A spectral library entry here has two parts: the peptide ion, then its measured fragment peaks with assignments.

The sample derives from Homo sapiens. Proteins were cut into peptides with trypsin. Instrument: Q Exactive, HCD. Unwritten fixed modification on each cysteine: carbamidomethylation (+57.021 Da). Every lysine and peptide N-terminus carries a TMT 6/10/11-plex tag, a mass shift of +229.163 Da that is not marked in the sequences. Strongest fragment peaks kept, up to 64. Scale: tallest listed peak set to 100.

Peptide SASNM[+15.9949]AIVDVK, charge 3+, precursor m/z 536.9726
110.071 : 4, 157.134 : 3, 167.055 : 3
175.119 : 5, 178.187 : 17, 184.072 : 2
185.165 : 3, 187.108 : 3 <internal VD-CO>, 215.103 : 3 <internal VD>
230.170 : 17 <tag ion>, 248.181 : 8, 286.156 : 8
295.161 : 4, 299.062 : 6, 300.062 : 7
314.169 : 5 <internal VDV>, 317.203 : 4 <b1>, 327.674 : 2
331.209 : 2, 335.672 : 3, 336.680 : 13
346.168 : 2, 349.688 : 4, 358.201 : 3
359.674 : 10, 360.166 : 6, 363.685 : 3
368.679 : 85, 372.199 : 5, 376.276 : 37 <y1>
386.222 : 3, 388.240 : 7 <b2>, 404.198 : 4
406.230 : 2, 414.743 : 7, 416.037 : 3
457.262 : 6 <b3-H2O>, 475.272 : 10 <b3>, 475.345 : 58 <y2>
485.293 : 6, 492.299 : 3, 561.321 : 4 <a4>
571.305 : 5 <b4-H2O>, 588.313 : 2, 589.316 : 100 <b4>
590.372 : 54 <y3>, 598.378 : 4, 644.359 : 5
668.348 : 2, 671.429 : 2 <y4-H2O>, 672.353 : 10 <b5-CH4SO>
689.441 : 63 <y4>, 699.425 : 3, 715.396 : 5
736.351 : 23 <b5>, 743.390 : 15 <b6-CH4SO>, 779.393 : 9 <a6>
790.363 : 2 <b6-NH3>, 797.392 : 3, 802.525 : 10 <y5>
807.389 : 41 <b6>, 856.474 : 3 <b7-CH4SO>, 873.562 : 2 <y6>
920.473 : 3 <b7>
Probability correct: 99%

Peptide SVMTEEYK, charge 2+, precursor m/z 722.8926
110.071 : 10, 120.081 : 3, 136.076 : 4 <immonium Y>
173.150 : 8, 176.160 : 11, 178.189 : 22
186.153 : 8, 188.160 : 10, 229.167 : 3
230.170 : 100 <tag ion>, 248.181 : 5, 287.192 : 4
289.208 : 15 <a1>, 299.192 : 4, 303.223 : 3
317.202 : 50 <b1>, 331.218 : 4, 370.265 : 3
376.276 : 37 <y1>, 382.210 : 3, 388.276 : 25 <a2>
398.261 : 5 <b2-H2O>, 416.271 : 43 <b2>, 473.257 : 4
519.317 : 6 <a3>, 539.340 : 36 <y2>, 547.311 : 29 <b3>
604.333 : 4, 619.406 : 3, 620.365 : 5 <a4>
624.328 : 4, 630.349 : 4 <b4-H2O>, 633.287 : 8
648.359 : 20 <b4>, 650.371 : 4 <y3-H2O>, 668.382 : 23 <y3>
700.881 : 3, 713.888 : 12 <precursor-H2O^2>, 749.407 : 9 <a5>
752.359 : 4, 759.392 : 4 <b5-H2O>, 777.402 : 29 <b5>
780.355 : 9, 797.425 : 18 <y4>, 826.424 : 3
878.449 : 11 <a6>, 893.440 : 8, 898.472 : 20 <y5>
906.444 : 35 <b6>, 993.502 : 3, 1021.498 : 5
1029.511 : 25 <y6>, 1041.511 : 6 <a7>, 1069.507 : 8 <b7>
1087.517 : 7, 1114.607 : 3, 1128.578 : 11 <y7>
1215.611 : 14, 1268.641 : 4, 1269.630 : 6
1271.652 : 3, 1286.652 : 31, 1287.647 : 34
1289.658 : 29
Probability correct: 99%

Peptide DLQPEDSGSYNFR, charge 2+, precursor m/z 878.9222
120.081 : 4 <immonium F>, 133.401 : 4, 136.076 : 8 <immonium Y>
158.081 : 3, 158.092 : 7 <y1-NH3>, 171.076 : 6
173.149 : 4, 175.119 : 19 <y1>, 178.184 : 19
178.190 : 100, 211.158 : 4, 211.667 : 4
212.103 : 6, 223.108 : 5, 226.991 : 4
230.170 : 26 <tag ion>, 234.123 : 5, 241.119 : 6
244.549 : 4, 245.077 : 5 <internal ED>, 245.129 : 4
248.181 : 12, 273.213 : 7, 290.201 : 4
307.317 : 4, 316.791 : 4, 328.448 : 4
342.130 : 6 <internal PED>, 345.197 : 45 <b1>, 356.146 : 19
376.276 : 21, 408.934 : 4, 419.204 : 6 <y3-NH3>
425.705 : 4, 425.769 : 4, 429.266 : 5
430.287 : 16 <a2>, 457.192 : 6, 458.282 : 27 <b2>
475.307 : 9, 485.188 : 6, 489.363 : 6
528.334 : 8, 532.376 : 6, 537.080 : 16
558.345 : 18 <a3>, 560.398 : 20, 586.341 : 37 <b3>
641.419 : 5, 655.211 : 4, 675.426 : 7
677.823 : 4, 743.343 : 5 <y6>, 789.472 : 6
830.380 : 40 <y7>, 927.463 : 10 <b6>, 945.408 : 6 <y8>
1014.979 : 5, 1153.493 : 6 <y10-H2O>, 1171.504 : 27 <y10>
1202.671 : 6, 1412.644 : 9 <y12>, 1598.700 : 6
1602.721 : 6
Probability correct: 99%

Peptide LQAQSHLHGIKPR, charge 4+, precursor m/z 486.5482
101.071 : 12 <immonium Q>, 110.071 : 100 <immonium H>, 120.081 : 10
175.119 : 21 <y1>, 178.188 : 35, 179.049 : 8
179.093 : 5, 195.088 : 7 <internal HG>, 197.104 : 10 <internal SH-CO>
223.155 : 11 <internal HL-CO>, 225.098 : 11 <internal SH>, 230.170 : 49 <tag ion>
248.181 : 39, 251.151 : 17 <internal HL>, 255.145 : 9 <y2-NH3>
266.081 : 5, 272.172 : 12 <y2>, 308.172 : 5 <internal LHG>
312.870 : 5 <y6^3>, 315.260 : 10 <a1>, 338.182 : 6 <internal SHL>
343.255 : 29 <b1>, 345.189 : 8, 360.281 : 15
371.761 : 6 <y4^2>, 376.276 : 9, 396.585 : 9
400.272 : 39 <y5^2>, 433.757 : 16, 439.249 : 5
443.319 : 5 <a2>, 444.303 : 15, 447.755 : 5 <b6^2>
448.255 : 5 <b6^2+i>, 460.289 : 7 <y6-NH3^2>, 468.801 : 64 <y6^2>
471.313 : 52 <b2>, 482.248 : 8, 482.297 : 9 <precursor-NH3^4>
482.543 : 5 <precursor-NH3^4+i>, 514.355 : 5 <a3>, 525.343 : 35 <y7^2>
528.371 : 11 <internal GIK>, 542.351 : 26 <b3>, 559.379 : 6
560.326 : 6, 593.872 : 5 <y8^2>, 594.374 : 10
596.021 : 6, 597.353 : 7, 637.390 : 8 <y9^2>
637.890 : 12, 642.413 : 8 <a4>, 670.408 : 32 <b4>
693.409 : 8, 729.446 : 7 <a5>, 739.429 : 7 <b5-H2O>
757.442 : 29 <b5>, 778.468 : 8, 781.482 : 7
799.536 : 15 <y5>, 894.563 : 5, 895.563 : 5
936.597 : 13 <y6>
Probability correct: 99%